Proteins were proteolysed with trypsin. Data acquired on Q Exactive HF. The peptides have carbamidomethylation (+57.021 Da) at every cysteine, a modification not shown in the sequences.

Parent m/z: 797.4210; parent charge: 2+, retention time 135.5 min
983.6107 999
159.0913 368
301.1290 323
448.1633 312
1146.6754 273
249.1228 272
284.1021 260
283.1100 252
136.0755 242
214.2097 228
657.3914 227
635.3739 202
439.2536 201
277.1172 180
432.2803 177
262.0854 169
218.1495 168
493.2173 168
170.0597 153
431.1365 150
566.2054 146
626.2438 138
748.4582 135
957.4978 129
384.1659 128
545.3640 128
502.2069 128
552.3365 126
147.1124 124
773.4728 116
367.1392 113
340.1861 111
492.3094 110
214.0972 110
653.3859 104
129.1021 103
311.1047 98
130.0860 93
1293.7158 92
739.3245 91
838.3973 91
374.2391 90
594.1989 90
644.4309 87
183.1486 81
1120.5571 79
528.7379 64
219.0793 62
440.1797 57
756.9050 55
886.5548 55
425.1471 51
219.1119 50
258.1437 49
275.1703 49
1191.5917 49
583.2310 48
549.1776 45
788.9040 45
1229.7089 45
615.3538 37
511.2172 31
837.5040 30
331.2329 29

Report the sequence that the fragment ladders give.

Precursor m/z 797.4210, charge 2+, neutral mass 1592.827 Da.

y series read C-terminus first; origin at water plus a proton (19.018):
y1 147.1124: +128.0946 = K
y2 218.1495: +71.0371 = A
y3 331.2329: +113.0834 = L/I
y4 432.2803: +101.0474 = T
y5 545.3640: +113.0837 = L/I
y6 644.4309: +99.0669 = V
y7 773.4728: +129.0419 = E
y8 886.5548: +113.0820 = L/I
y9 983.6107: +97.0559 = P
y10 1146.6754: +163.0647 = Y
y11 1293.7158: +147.0404 = M(+15.99)
From the final y ion to the full peptide (MH+): 300.12 = a gap, perhaps H + Y, or N + W

b ladder from the N-terminus, baseline proton = 1.007:
b2 301.1290: +300.1217 = a gap, perhaps H + Y, or N + W
b3 448.1633: +147.0343 = M(+15.99)

These steps get as far as {300.1217}M(ox)YPLEVLTLAK, leaving the gaps open. L = Leu or Ile.

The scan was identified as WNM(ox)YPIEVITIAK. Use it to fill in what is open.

- WN: calculated 300.122, observed 300.1217
Whole peptide: calculated 1592.827 Da, measured 1592.827.

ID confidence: 0.99
Interpreted peaks: 147.11 y1 +K, 218.15 y2 +A, 331.23 y3 +I, 432.28 y4 +T, 545.36 y5 +I, 644.43 y6 +V, 773.47 y7 +E, 886.55 y8 +I, 983.61 y9 +P, 492.31 y9²⁺, 1146.68 y10 +Y, 1293.72 y11 +M(ox), 301.13 b2 +WN, 448.16 b3 +M(ox), 129.10 y1-H2O, 130.09 y1-NH3, 1229.71 y11-CH4SO, 284.10 b2-NH3, 384.17 b3-CH4SO, 431.14 b3-NH3, 594.20 b4-NH3, 788.90 precursor-NH3²⁺, 262.09 int. NM(ox), 283.11 int. M(ox)Y-CO, 311.10 int. M(ox)Y, 340.19 int. PIE, 425.15 int. NM(ox)Y, 439.25 int. PIEV, 552.34 int. PIEVI, 653.39 int. PIEVIT, 136.08 immonium Y, 159.09 immonium W